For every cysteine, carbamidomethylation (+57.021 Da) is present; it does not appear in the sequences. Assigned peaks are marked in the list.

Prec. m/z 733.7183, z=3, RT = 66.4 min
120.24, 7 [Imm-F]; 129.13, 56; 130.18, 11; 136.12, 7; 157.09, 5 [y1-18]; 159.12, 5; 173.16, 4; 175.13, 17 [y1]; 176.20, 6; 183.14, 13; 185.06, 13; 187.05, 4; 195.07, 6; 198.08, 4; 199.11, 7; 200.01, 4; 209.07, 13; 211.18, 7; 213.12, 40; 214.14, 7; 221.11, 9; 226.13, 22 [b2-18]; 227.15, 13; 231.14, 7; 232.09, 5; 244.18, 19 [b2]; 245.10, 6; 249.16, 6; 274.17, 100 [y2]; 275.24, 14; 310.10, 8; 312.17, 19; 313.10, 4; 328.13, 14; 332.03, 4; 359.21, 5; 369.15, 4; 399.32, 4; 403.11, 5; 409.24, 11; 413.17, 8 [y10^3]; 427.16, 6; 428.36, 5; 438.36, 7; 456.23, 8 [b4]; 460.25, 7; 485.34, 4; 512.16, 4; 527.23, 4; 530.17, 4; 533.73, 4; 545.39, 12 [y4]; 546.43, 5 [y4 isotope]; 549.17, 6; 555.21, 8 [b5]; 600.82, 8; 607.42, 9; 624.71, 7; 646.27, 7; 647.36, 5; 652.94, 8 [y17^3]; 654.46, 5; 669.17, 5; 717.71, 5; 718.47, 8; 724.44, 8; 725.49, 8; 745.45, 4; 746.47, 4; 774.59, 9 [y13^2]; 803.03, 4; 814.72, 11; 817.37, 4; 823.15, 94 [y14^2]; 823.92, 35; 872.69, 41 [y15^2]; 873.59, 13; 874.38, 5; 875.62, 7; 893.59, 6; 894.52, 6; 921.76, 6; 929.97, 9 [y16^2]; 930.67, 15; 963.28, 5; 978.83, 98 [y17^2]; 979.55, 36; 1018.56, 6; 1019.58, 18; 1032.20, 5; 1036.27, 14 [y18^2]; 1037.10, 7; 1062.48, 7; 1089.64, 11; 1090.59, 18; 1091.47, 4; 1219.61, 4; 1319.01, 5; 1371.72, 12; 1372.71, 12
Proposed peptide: KDPDVPLVVSEVNFDRDVR
Probability: 0.99
Modifications: none; Molecular formula: C96H155N27O32; Calculated monoisotopic mass: 2198.1331 Da; Matched intensity: 39%; From protein: Aspartate-semialdehyde dehydrogenase (asd, A0R5N7); Measured neutral mass: 2198.133 Da; Residues the ladder does not order: L7-V9, S10-D15, R16-D17

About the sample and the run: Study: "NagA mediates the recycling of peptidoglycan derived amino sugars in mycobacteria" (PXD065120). The sample was sourced from Mycolicibacterium smegmatis. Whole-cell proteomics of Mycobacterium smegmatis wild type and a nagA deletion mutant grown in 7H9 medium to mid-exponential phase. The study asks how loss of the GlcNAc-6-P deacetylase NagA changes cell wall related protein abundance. Sample conditions: material: whole cells; medium: Middlebrook 7H9; time: mid-exponential phase (OD600 0.8); genotype: nagA deletion mutant. Protein cleavage by trypsin. Instrument used: Orbitrap Fusion. MS2 resolution: low (0.5 m/z tolerance).